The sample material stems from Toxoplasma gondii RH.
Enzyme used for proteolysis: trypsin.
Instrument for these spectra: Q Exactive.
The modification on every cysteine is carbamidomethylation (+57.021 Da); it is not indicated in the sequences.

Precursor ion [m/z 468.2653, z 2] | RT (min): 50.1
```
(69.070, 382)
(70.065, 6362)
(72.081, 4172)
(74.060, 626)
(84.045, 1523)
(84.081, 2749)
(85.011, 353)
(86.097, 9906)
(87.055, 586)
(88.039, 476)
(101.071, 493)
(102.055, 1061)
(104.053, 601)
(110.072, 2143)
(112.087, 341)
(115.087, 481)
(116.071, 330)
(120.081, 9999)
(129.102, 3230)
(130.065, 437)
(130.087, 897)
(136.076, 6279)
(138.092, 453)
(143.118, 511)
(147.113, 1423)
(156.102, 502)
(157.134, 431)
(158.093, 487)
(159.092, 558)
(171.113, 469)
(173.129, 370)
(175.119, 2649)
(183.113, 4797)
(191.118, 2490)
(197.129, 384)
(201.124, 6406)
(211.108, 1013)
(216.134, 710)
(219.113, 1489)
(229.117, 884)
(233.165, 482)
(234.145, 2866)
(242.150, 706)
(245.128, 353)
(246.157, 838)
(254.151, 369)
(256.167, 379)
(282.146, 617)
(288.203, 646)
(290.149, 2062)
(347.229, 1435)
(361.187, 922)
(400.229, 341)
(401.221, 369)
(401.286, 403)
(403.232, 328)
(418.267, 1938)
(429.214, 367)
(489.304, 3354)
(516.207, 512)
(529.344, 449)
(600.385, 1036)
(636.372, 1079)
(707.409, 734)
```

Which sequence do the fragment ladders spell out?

Since the precursor at m/z 468.2653 has charge 2+, its neutral mass is 934.516 Da.

y ladder from the C-terminus, baseline water + proton = 19.018:
y1 147.113: +128.095 = K
y2 234.145: +87.032 = S
y3 347.229: +113.084 = L/I
y4 418.267: +71.038 = A
y5 489.304: +71.037 = A
y6 636.372: +147.068 = F
y7 707.409: +71.037 = A
Difference between MH+ and the last y ion: 228.11 = possibly D + L/I, or E + V

So far the sequence reads [228.11 Da]AFAALSK, with masses in place of the unread parts. L = Leu or Ile.

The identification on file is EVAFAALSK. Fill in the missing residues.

228.11 Da is EV, whose residues add up to 228.111.
Whole peptide: calculated 934.512 Da, measured 934.516.

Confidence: secure
Ion assignments: 72.081 -> imm(V); 84.045 -> imm(E-H2O); 84.081 -> imm(K-NH3); 86.097 -> imm(L/I); 102.055 -> a1; 120.081 -> imm(F); 129.102 -> y1-H2O; 130.087 -> y1-NH3; 143.118 -> int(VA-CO); 147.113 -> y1; 171.113 -> int(VA); 191.118 -> int(AF-CO); 201.124 -> a2; 211.108 -> b2-H2O; 216.134 -> y2-H2O; 219.113 -> int(AF); 229.117 -> b2; 234.145 -> y2; 256.167 -> int(AAL); 282.146 -> b3-H2O; 290.149 -> int(AFA); 347.229 -> y3; 361.187 -> int(AFAA); 403.232 -> int(FAAL); 418.267 -> y4; 429.214 -> b4-H2O; 489.304 -> y5; 636.372 -> y6; 707.409 -> y7